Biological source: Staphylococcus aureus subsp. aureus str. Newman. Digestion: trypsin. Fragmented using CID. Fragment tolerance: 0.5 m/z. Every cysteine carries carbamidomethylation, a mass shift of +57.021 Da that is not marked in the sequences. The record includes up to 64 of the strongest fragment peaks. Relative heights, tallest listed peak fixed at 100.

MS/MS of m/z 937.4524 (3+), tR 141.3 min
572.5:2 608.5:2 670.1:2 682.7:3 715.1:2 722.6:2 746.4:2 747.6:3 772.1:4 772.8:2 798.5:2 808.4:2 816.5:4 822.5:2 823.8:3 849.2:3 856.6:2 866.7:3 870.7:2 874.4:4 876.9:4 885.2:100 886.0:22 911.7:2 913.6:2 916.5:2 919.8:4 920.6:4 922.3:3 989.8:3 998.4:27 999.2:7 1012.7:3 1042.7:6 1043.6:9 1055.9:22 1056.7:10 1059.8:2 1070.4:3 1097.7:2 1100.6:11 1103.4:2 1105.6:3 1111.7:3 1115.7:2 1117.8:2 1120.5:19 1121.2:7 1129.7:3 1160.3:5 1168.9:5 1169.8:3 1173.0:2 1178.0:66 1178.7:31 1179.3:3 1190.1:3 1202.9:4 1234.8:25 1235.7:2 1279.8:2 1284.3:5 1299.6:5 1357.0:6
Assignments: 816.5: b7+ | 885.2: y14++ | 998.4: y16++ | 1055.9: y17++ | 1120.5: y18++ | 1178.0: y19++
Possible identities:
#1 VDEIDEDLLPEVENR[Label:13C(6)15N(4)]VENEFNFK[Label:13C(6)15N(2)] [0.60]